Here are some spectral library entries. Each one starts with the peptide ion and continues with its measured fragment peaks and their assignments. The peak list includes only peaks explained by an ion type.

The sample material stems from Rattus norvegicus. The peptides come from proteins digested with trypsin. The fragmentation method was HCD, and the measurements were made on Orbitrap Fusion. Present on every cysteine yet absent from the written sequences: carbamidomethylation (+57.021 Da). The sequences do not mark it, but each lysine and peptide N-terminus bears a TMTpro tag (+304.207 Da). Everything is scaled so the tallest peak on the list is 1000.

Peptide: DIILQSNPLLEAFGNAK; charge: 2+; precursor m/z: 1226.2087
1363.791 = 100 (y(10))
1298.763 = 60 (b(9))
1185.675 = 38 (b(8))
1153.650 = 83 (y(8))
1088.626 = 245 (b(7))
1071.615 = 92 (b(7)-18 13C)
1070.616 = 70 (b(7)-18)
1060.629 = 45 (a(7))
1040.569 = 128 (y(7))
974.584 = 104 (b(6))
956.572 = 71 (b(6)-18)
911.526 = 243 (y(6))
887.552 = 295 (b(5))
859.558 = 45 (a(5))
840.489 = 250 (y(5))
759.493 = 523 (b(4))
731.499 = 80 (a(4))
693.421 = 407 (y(4))
646.409 = 856 (b(3))
636.399 = 120 (y(3))
619.373 = 50 (y(3)-17)
618.414 = 141 (a(3))
533.325 = 878 (b(2))
522.357 = 274 (y(2))
505.330 = 136 (a(2))
453.270 = 66 (int. PLLE)
451.320 = 428 (y(1))
420.241 = 1000 (b(1))
305.214 = 201 (intact tag)
211.144 = 40 (int. PL)
183.149 = 53 (int. PL-28)
Reliability: 99%

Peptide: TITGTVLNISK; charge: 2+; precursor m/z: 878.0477
1218.745 = 128 (y(9)-18)
1104.658 = 161 (b(8))
990.616 = 163 (b(7))
860.524 = 134 (b(6)-18 13C)
859.518 = 127 (b(6)-18)
778.462 = 282 (b(5))
765.477 = 171 (y(4))
760.453 = 116 (b(5)-18)
677.415 = 159 (b(4))
651.436 = 314 (y(3))
620.395 = 255 (b(3))
538.352 = 544 (y(2))
519.346 = 325 (b(2))
451.320 = 1000 (y(1))
406.262 = 839 (b(1))
305.214 = 563 (intact tag)
Reliability: 99%